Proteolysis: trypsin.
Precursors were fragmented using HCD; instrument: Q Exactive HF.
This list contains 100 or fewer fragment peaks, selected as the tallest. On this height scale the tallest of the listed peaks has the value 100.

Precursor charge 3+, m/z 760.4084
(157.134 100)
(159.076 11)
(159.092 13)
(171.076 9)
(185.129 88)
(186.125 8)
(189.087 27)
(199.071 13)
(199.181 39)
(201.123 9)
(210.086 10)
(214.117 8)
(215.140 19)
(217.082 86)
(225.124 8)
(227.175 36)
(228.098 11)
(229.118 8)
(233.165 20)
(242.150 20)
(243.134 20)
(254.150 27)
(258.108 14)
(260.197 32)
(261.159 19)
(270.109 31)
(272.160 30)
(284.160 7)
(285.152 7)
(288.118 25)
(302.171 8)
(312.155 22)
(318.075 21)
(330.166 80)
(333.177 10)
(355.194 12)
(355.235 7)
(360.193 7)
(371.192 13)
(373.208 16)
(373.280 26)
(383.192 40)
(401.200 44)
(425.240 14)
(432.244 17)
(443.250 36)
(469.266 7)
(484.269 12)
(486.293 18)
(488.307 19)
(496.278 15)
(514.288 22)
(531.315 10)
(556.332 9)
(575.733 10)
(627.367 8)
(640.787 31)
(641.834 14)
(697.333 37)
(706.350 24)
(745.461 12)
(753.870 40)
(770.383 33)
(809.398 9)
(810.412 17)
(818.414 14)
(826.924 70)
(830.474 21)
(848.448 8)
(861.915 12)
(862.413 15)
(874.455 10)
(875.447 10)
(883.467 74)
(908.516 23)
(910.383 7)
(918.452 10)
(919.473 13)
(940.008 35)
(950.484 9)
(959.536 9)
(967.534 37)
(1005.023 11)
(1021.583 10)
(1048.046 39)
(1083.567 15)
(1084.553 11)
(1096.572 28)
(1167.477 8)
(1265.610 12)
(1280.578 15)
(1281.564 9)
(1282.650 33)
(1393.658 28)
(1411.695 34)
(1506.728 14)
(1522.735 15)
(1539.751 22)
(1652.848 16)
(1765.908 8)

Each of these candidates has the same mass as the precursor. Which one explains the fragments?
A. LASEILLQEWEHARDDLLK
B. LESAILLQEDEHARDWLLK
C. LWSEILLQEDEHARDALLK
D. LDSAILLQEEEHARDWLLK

Answer: A
Matched b and y ions: 26 for A, 20 for B, 4 for C and 5 for D.

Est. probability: 99%
Ions assigned: 260.197 (y2+), 373.280 (y3+), 488.307 (y4+), 302.171 (y5++), 830.474 (y7+), 967.534 (y8+), 484.269 (y8++), 1096.572 (y9+), 1282.650 (y10+), 641.834 (y10++), 1411.695 (y11+), 706.350 (y11++), 1539.751 (y12+), 770.383 (y12++), 1652.848 (y13+), 826.924 (y13++), 1765.908 (y14+), 883.467 (y14++), 940.008 (y15++), 1048.046 (y17++), 1083.567 (y18++), 185.129 (b2+), 272.160 (b3+), 401.200 (b4+), 514.288 (b5+), 627.367 (b6+), 1265.610 (y10-NH3+), 1522.735 (y12-NH3+), 818.414 (y13-NH3++), 874.455 (y14-H2O++), 254.150 (b3-H2O+), 383.192 (b4-H2O+), 496.278 (b5-H2O+), 157.134 (a2+), 373.208 (a4+), 486.293 (a5+), 159.076 (int(AS)), 189.087 (int(SE-CO)), 199.071 (int(SE-H2O)), 199.181 (int(IL-CO)), 201.123 (int(DL-CO)), 215.140 (int(EI-CO)), 217.082 (int(SE)), 225.124 (int(EI-H2O)), 227.175 (int(IL)), 229.118 (int(DL)), 242.150 (int(LQ)), 243.134 (int(EI)), 258.108 (int(QE)), 270.109 (int(ASE-H2O)), 288.118 (int(ASE)), 312.155 (int(SEI-H2O)), 330.166 (int(SEI)), 355.235 (int(LLQ)), 371.192 (int(LQE)), 443.250 (int(SEIL)), 159.092 (imm(W))